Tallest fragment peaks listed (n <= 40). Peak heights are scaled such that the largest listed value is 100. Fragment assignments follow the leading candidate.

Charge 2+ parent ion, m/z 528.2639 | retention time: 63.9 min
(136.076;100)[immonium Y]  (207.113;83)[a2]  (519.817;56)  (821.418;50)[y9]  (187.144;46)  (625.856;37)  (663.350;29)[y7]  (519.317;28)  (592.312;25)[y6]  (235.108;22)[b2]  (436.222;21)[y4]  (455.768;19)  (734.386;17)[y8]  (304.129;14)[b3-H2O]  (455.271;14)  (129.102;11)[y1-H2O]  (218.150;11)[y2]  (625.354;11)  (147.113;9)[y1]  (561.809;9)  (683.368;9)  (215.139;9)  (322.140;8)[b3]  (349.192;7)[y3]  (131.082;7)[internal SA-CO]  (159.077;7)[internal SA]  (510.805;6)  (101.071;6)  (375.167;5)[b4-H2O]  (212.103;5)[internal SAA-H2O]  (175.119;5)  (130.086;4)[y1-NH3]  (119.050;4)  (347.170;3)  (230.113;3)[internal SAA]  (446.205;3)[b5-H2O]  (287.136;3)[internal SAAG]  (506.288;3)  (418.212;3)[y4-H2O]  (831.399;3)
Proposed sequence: AYSAAGVSMAK
P(correct): 0.99
Close rivals: none close
Mods: none | Chemical formula: C45H74N12O15S | Mass error: +1.4 ppm | Share of listed intensity explained: 63% | From protein: Claudin-16 (CLDN16, Q9Y5I7) | Location: 206-216 | Neutral mass: 1054.513 Da

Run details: The sample comes from Homo sapiens. The proteins were cleaved with trypsin. Fragmentation technique: HCD.